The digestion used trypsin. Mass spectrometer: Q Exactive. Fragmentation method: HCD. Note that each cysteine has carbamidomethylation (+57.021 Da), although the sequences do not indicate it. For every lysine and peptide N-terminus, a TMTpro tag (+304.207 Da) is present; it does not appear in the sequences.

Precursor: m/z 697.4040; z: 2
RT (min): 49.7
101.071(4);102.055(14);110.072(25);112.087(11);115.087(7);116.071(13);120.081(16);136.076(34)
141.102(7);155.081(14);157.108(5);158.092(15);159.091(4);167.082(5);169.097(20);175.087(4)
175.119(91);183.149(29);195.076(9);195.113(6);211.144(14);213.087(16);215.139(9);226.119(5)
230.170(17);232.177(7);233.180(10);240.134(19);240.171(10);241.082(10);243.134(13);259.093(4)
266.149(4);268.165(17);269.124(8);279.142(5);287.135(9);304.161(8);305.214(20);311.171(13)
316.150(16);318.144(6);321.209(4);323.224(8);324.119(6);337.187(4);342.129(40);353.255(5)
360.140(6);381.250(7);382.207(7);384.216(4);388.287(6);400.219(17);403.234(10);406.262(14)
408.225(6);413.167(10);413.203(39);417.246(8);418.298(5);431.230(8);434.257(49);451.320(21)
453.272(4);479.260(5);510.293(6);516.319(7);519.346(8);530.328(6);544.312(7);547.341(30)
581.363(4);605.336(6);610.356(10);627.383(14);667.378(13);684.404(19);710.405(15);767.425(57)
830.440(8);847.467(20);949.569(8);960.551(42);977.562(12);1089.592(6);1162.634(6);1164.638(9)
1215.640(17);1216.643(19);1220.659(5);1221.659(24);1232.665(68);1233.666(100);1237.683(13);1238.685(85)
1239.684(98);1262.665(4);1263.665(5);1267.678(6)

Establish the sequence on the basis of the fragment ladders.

Given a precursor m/z of 697.4040 and a charge of 2+, the neutral mass equals 1392.793 Da.

y ions: C-terminus first, starting mass water plus a proton (19.018):
y1 175.119: +156.101 = R
y2 304.161: +129.042 = E
y3 417.246: +113.085 = L/I
y4 530.328: +113.082 = L/I
y5 627.383: +97.055 = P
y6 684.404: +57.021 = G
y7 847.467: +163.063 = Y
y8 960.551: +113.084 = L/I
Last y ion to whole peptide (MH+): 433.25 = E with the terminal +304.21

With a proton (1.007) as the starting point, the b ladder from the N-terminus reads:
b1 434.257: +433.250 = E with the terminal +304.21
b2 547.341: +113.084 = L/I
b3 710.405: +163.064 = Y
b4 767.425: +57.020 = G
b6 977.562: +210.137 = a gap (could be L/I + P, in either order)
Step from the last b ion to MH+ less water: 398.23 = a gap, not read here

The peptide in the match is EIYGPILER, at 1392.794 Da by calculation. Note that the steps do not separate L from I.

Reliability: confident
Identified fragments: 102.055: immonium E; 112.087: immonium R-NH3; 136.076: immonium Y; 157.108: y1-H2O; 158.092: y1-NH3; 175.119: y1; 268.165: internal GPI; 287.135: y2-NH3; 304.161: y2; 305.214: tag ion; 318.144: internal YGP; 381.250: internal GPIL; 400.219: y3-NH3; 406.262: a1; 417.246: y3; 431.230: internal IYGP; 434.257: b1; 453.272: internal PILE; 519.346: a2; 530.328: y4; 547.341: b2; 610.356: y5-NH3; 627.383: y5; 667.378: y6-NH3; 684.404: y6; 710.405: b3; 767.425: b4; 830.440: y7-NH3; 847.467: y7; 949.569: a6; 960.551: y8; 977.562: b6